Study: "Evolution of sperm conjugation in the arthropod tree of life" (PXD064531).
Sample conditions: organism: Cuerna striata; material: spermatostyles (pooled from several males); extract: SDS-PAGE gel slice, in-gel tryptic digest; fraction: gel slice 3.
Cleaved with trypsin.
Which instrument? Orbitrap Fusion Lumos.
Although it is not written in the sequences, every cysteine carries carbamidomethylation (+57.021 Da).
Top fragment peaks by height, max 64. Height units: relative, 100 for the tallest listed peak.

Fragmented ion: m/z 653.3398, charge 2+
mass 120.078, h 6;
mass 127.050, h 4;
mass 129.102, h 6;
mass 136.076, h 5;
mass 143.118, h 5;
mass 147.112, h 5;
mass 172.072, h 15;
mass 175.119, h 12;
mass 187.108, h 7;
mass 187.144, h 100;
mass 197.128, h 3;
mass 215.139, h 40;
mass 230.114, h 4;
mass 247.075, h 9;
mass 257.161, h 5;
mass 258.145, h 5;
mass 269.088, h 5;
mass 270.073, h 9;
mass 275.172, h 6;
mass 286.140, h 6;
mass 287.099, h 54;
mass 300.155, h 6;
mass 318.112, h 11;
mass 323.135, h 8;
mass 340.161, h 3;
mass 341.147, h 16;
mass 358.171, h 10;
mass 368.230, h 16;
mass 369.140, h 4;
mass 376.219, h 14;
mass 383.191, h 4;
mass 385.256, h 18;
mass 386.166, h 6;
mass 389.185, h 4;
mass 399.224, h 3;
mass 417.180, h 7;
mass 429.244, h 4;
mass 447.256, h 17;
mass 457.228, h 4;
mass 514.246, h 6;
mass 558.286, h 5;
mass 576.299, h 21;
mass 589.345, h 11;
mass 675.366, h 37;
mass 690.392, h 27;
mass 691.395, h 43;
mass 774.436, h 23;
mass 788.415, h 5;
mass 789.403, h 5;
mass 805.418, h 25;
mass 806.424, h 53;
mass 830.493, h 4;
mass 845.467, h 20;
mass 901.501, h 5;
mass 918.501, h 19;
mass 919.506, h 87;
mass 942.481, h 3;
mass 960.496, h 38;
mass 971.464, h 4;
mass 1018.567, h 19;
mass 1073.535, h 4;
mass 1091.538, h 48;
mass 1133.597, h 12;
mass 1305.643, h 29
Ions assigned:
- y1 +K, 147.112
- y2 +Q, 275.172
- y3 +T, 376.219
- y4 +A, 447.256
- y5 +E, 576.299
- y6 +V, 675.366
- y7 +V, 774.436
- y8 +A, 845.467
- y9 +D, 960.496
- y10 +M, 1091.538
- b2 +TL, 215.139
- y1-H2O, 129.102
- y2-H2O, 257.161
- y2-NH3, 258.145
- y4-H2O, 429.244
- y5-H2O, 558.286
- y9-H2O, 942.481
- y10-H2O, 1073.535
- b2-H2O, 197.128
- a2, 187.144
- int(DAV), 286.140
- int(VEA), 300.155
- int(MDA), 318.112
- int(AVVE), 399.224
- int(MDAV), 417.180
Candidates: {"TLMDAVVEATQK": "high, 99%"}
Modified residues: none
Error: +0.3 ppm
Explained intensity: 43%
Bonds covered: 10 of 11
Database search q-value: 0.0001
Looks chimeric with: GNDVLDTGFPIR [z=2] - b2 172.072, y1 175.119, b3 287.099, y3 385.256, b4 386.166, y5 589.345, y6 690.392, y7 805.418, y8 918.501